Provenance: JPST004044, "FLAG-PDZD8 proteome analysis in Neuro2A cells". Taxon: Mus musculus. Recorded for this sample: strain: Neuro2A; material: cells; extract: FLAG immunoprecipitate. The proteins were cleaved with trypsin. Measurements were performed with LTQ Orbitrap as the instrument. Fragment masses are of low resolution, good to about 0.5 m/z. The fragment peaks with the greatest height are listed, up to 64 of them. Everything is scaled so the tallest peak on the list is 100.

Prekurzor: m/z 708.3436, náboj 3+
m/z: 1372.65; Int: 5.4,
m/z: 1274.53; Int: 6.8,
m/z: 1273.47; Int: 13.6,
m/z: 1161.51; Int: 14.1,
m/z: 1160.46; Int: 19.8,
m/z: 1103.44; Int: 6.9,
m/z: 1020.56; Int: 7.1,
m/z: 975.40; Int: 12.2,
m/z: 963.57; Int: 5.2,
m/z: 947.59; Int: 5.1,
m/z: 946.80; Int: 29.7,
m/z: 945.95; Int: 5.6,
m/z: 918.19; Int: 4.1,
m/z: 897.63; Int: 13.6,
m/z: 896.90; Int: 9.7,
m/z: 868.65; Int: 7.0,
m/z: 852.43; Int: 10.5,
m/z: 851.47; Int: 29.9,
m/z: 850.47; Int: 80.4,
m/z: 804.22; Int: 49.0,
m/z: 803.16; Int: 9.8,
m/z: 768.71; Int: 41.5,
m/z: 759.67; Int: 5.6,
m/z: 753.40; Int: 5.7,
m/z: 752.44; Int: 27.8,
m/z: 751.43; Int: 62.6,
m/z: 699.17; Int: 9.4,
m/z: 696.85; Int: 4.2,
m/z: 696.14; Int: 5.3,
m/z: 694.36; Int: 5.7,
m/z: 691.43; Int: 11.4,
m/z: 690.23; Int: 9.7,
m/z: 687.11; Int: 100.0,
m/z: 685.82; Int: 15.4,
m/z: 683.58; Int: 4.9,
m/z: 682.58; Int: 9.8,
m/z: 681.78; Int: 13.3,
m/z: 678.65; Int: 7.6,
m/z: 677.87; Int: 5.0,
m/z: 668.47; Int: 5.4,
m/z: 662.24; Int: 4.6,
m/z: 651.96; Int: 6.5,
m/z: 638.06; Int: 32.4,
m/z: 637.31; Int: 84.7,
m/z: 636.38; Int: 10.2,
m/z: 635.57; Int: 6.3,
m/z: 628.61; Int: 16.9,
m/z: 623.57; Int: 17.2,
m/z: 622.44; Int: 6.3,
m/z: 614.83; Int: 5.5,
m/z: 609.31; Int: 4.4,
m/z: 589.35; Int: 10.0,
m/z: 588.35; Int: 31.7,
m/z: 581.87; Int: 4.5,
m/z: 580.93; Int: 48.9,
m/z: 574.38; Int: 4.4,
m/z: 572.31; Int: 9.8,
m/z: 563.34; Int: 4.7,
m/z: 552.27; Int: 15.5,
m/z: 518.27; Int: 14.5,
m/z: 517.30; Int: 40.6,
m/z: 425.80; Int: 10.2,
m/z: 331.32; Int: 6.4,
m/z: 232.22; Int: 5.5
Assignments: 232.22 y2 +GR | 331.32 y3 +V | 517.30 y4 +W | 588.35 y5 +A | 751.43 y6 +Y | 850.47 y7 +V | 425.80 y7^2 | 963.57 y8 +I | 1020.56 y9 +G | 975.40 b8 | 1103.44 b9 +Q | 552.27 b9^2 | 1160.46 b10 +G | 580.93 b10^2 | 1273.47 b11 +I | 637.31 b11^2 | 1372.65 b12 +V | 687.11 b12^2 | 768.71 b13^2 +Y | 804.22 b14^2 +A | 896.90 b15^2 +W | 946.80 b16^2 +V | 677.87 b12-18^2 | 518.27 y4 13C | 752.44 y6 13C | 851.47 y7 13C | 1161.51 b10 13C | 1274.53 b11 13C
Ranking:
* (+57.02)-VPFESEDNQGIVYAWVGR (confidence 0.30)
* VPFE(+57.02)SEDNQGIVYAWVGR (confidence 0.15)
* VPFESE(+57.02)DNQGIVYAWVGR (confidence 0.10)
* VPFESED(+57.02)NQGIVYAWVGR (confidence 0.10)
The doubt is over which residue is modified.
Neutral mass: 2122.009 Da